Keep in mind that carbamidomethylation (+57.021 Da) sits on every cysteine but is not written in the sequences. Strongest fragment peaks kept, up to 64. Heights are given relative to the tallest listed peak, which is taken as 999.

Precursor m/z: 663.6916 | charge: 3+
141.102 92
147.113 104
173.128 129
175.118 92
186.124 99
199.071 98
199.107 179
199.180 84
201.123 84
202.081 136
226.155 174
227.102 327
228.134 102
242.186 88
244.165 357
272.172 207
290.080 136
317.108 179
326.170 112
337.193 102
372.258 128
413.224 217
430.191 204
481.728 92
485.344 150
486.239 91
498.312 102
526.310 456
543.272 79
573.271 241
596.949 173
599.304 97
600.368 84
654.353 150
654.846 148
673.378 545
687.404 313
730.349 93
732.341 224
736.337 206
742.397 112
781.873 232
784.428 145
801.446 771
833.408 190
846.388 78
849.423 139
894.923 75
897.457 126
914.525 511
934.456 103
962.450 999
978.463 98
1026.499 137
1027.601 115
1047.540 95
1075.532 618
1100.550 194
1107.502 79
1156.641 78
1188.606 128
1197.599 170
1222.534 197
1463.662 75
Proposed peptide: RQQIFCELLNSDLKPK - 0.99
Theoretical neutral mass: 1988.0513 Da | Mass error: +0.8 ppm | Intensity explained: 61% | Cleavages seen: 13 of 15 | From protein: Uncharacterized protein (A0A7M7IP25) | Location: 277-292 | Taxon: Nasonia vitripennis | Residues the ladder does not order: R1-Q3
Fragment assignments:
141.102 92 "unknown"
147.113 104 "y1"
173.128 129 "unknown"
175.118 92 "unknown"
186.124 99 "unknown"
199.071 98 "unknown"
199.107 179 "unknown"
199.180 84 "unknown"
201.123 84 "unknown"
202.081 136 "internal NS"
226.155 174 "y2-H2O"
227.102 327 "unknown"
228.134 102 "internal LN"
242.186 88 "internal LK"
244.165 357 "y2"
272.172 207 "unknown"
290.080 136 "internal CE"
317.108 179 "internal NSD"
326.170 112 "unknown"
337.193 102 "b5²⁺"
372.258 128 "y3"
413.224 217 "b3"
430.191 204 "internal LNSD"
481.728 92 "b7²⁺"
485.344 150 "y4"
486.239 91 "unknown"
498.312 102 "a4"
526.310 456 "b4"
543.272 79 "unknown"
573.271 241 "unknown"
596.949 173 "unknown"
599.304 97 "unknown"
600.368 84 "y5"
654.353 150 "unknown"
654.846 148 "unknown"
673.378 545 "b5"
687.404 313 "y6"
730.349 93 "unknown"
732.341 224 "unknown"
736.337 206 "unknown"
742.397 112 "unknown"
781.873 232 "unknown"
784.428 145 "y7-NH3"
801.446 771 "y7"
833.408 190 "b6"
846.388 78 "unknown"
849.423 139 "unknown"
894.923 75 "unknown"
897.457 126 "unknown"
914.525 511 "y8"
934.456 103 "a7"
962.450 999 "b7"
978.463 98 "unknown"
1026.499 137 "unknown"
1027.601 115 "y9"
1047.540 95 "a8"
1075.532 618 "b8"
1100.550 194 "unknown"
1107.502 79 "unknown"
1156.641 78 "y10"
1188.606 128 "b9"
1197.599 170 "unknown"
1222.534 197 "unknown"
1463.662 75 "unknown"

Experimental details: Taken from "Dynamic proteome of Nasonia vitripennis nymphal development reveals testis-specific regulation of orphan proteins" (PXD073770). Organism(s): Nasonia vitripennis. Peptides were generated by digestion with trypsin. Note that the instrument was Q Exactive HF.